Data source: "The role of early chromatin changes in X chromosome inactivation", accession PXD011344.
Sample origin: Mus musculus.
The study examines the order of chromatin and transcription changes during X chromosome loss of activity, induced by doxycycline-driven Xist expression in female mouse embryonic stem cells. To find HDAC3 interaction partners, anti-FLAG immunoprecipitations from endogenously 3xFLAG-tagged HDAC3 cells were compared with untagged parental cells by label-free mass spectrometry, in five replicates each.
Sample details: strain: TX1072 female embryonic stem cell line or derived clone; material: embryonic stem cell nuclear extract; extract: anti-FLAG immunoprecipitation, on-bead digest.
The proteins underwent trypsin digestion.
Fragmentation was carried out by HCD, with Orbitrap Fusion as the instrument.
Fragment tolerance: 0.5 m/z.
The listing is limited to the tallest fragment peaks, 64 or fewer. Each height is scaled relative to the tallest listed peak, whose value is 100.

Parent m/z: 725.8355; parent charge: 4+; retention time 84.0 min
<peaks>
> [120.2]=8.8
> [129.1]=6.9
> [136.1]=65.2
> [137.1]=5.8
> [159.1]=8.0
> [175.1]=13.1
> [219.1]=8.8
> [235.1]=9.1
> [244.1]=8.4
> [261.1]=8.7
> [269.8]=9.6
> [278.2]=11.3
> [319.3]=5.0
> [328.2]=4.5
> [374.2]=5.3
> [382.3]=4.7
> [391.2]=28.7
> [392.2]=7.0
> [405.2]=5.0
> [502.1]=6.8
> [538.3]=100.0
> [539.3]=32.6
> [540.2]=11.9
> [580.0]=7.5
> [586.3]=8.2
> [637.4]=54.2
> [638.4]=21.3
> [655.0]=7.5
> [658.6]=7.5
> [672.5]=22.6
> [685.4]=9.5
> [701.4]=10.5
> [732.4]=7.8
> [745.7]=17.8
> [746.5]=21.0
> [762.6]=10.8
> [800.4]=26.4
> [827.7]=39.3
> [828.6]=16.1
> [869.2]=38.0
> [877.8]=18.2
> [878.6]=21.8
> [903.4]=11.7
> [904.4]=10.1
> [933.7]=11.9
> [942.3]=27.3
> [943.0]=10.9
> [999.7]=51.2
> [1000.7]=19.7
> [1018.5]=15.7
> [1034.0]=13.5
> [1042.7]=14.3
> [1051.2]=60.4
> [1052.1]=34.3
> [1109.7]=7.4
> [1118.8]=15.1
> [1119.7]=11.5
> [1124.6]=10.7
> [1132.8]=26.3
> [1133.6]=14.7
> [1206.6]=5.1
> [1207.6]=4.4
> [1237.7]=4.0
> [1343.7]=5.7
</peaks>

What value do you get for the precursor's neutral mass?
The calculation (m/z − 1.00728) × 4 returns 2899.313 Da.

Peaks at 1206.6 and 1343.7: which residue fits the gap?
The observed gap, 137.1, agrees with the residue mass of histidine (H), 137.1.

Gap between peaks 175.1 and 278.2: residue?
Gap 103.1: cysteine (C), residue mass 103.0.

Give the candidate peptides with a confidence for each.
FTRLPEEEFGHFYTQDCYVFLCR 99%

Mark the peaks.
136.1  Imm-Y
175.1  y1
261.1  y2-17
269.8  y4(2+)
278.2  y2
319.3  y5(2+)
374.2  y3-17
391.2  y3
392.2  y3 isotope
405.2  b3
538.3  y4
539.3  y4 isotope
637.4  y5
638.4  y5 isotope
672.5  b11(2+)
745.7  b12(2+)
800.4  y6
827.7  b13(2+)
877.8  b14(2+)
903.4  y7
942.3  b15(2+)
999.7  b16(2+)
1018.5  y8
1051.2  b17(2+)
1132.8  b18(2+)
1206.6  b10
1207.6  b10 isotope
1343.7  b11

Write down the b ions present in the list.
b3, b10, b11, b12, b13, b14, b15, b16, b17 and b18.